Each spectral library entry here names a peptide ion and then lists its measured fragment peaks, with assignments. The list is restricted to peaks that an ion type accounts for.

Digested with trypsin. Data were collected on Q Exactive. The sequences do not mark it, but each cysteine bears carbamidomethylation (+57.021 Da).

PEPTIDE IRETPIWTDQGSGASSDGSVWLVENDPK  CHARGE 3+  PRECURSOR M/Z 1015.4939
211.145: 54 [internal-PI]
226.155: 208 [y2-H2O]
244.166: 999 [y2]
300.171: 121 [internal-IW]
359.192: 55 [y3]
458.188: 65 [internal-VEND]
473.236: 236 [y4]
500.284: 388 [b4]
602.278: 331 [y5]
682.423: 205 [a6]
701.346: 293 [y6]
710.420: 703 [b6]
814.430: 329 [y7]
896.500: 534 [b7]
1000.511: 632 [y8]
1112.574: 250 [b9]
1240.631: 104 [b10]
1243.629: 88 [y11]
1445.688: 65 [y13]
1512.735: 62 [b14]
1532.723: 77 [y14]
1533.719: 92 [y14 iso1]
1603.754: 58 [y15]
Probability: 0.99

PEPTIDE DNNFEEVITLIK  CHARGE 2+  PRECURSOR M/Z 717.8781
102.056: 106 [imm(E)]
120.081: 974 [imm(F)]
129.103: 429 [y1-H2O]
130.087: 389 [y1-NH3]
147.113: 426 [y1]
202.082: 67 [a2]
212.067: 280 [b2-H2O]
213.051: 136 [b2-NH3]
230.077: 999 [b2]
260.197: 326 [y2]
327.094: 307 [b3-NH3]
344.121: 276 [b3]
373.281: 100 [y3]
474.329: 487 [y4]
491.189: 98 [b4]
587.413: 358 [y5]
686.482: 118 [y6]
815.524: 312 [y7]
944.567: 396 [y8]
Probability: 0.99

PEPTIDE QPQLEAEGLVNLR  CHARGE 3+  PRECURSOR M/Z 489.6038
102.056: 577 [imm(E)]
112.087: 28 [imm(R-NH3)]
143.118: 234 [internal-GL-CO]
158.092: 80 [y1-NH3]
171.113: 98 [internal-GL]
173.092: 32 [internal-EA-CO]
175.119: 405 [y1]
185.165: 73 [internal-LV-CO]
187.071: 61 [internal-EG]
200.140: 109 [internal-NL-CO]
201.087: 172 [internal-EA]
208.108: 175 [b2-H2O]
209.092: 59 [b2-NH3]
213.160: 22 [internal-LV]
214.119: 68 [internal-VN]
214.155: 28 [internal-QL-CO]
215.139: 66 [internal-LE-CO]
225.123: 20 [internal-LE-H2O]
226.119: 96 [b2]
228.134: 51 [internal-NL]
242.150: 32 [internal-QL]
243.134: 32 [internal-LE]
258.108: 31 [internal-AEG]
271.177: 102 [y2-NH3]
288.203: 140 [y2]
336.166: 34 [b3-H2O]
337.151: 571 [b3-NH3]
339.203: 35 [internal-PQL]
353.182: 24 [internal-QLE-H2O]
371.192: 33 [internal-QLE]
385.219: 108 [y3-NH3]
402.246: 754 [y3]
442.231: 18 [internal-QLEA]
449.252: 117 [b4-H2O]
450.235: 127 [b4-NH3]
467.261: 25 [b4]
468.245: 25 [internal-PQLE]
484.288: 33 [y4-NH3]
501.315: 999 [y4]
539.283: 18 [internal-PQLEA]
578.293: 177 [b5-H2O]
579.277: 124 [b5-NH3]
596.304: 95 [b5]
614.398: 100 [y5]
649.331: 131 [b6-H2O]
654.393: 24 [y6-NH3]
667.340: 93 [b6]
671.420: 545 [y6]
778.372: 25 [b7-H2O]
782.449: 30 [y7-H2O]
800.462: 60 [y7]
835.396: 134 [b8-H2O]
853.404: 84 [b8]
871.498: 76 [y8]
948.479: 25 [b9-H2O]
1000.543: 22 [y9]
Probability: 0.99

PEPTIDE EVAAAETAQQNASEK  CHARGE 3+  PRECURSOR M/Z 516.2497
115.087: 352 [internal-AA-CO]
129.102: 508 [y1-H2O]
130.087: 315 [y1-NH3]
143.082: 581 [internal-AA]
147.113: 564 [y1]
159.076: 50 [internal-AS]
173.092: 271 [y3-H2O 2+]
183.077: 67 [internal-AE-H2O]
186.088: 73 [internal-NA]
199.071: 55 [internal-SE-H2O]
200.103: 210 [internal-AQ]
201.087: 386 [internal-AE]
201.123: 999 [a2]
203.103: 76 [internal-ET-CO]
211.108: 298 [b2-H2O]
213.087: 89 [internal-ET-H2O]
214.119: 271 [internal-AAA]
217.082: 84 [internal-SE]
229.118: 206 [b2]
231.098: 69 [internal-ET]
257.124: 53 [internal-QQ]
258.145: 108 [y2-H2O]
272.124: 100 [internal-AAE]
276.155: 248 [y2]
282.145: 757 [b3-H2O]
283.140: 62 [internal-TAQ-H2O]
284.124: 303 [internal-AET-H2O]
300.155: 104 [b3]
301.150: 82 [internal-TAQ]
302.134: 112 [internal-AET]
343.161: 103 [internal-AAAE]
353.182: 412 [b4-H2O]
363.187: 508 [y3]
371.192: 58 [b4]
373.172: 78 [internal-AAET]
424.218: 203 [b5-H2O]
434.224: 366 [y4]
442.230: 90 [b5]
531.242: 81 [y5-NH3]
548.268: 474 [y5]
659.299: 298 [y6-NH3]
676.327: 583 [y6]
787.358: 453 [y7-NH3]
804.383: 257 [y7]
875.420: 245 [y8]
976.469: 119 [y9]
Probability: 0.99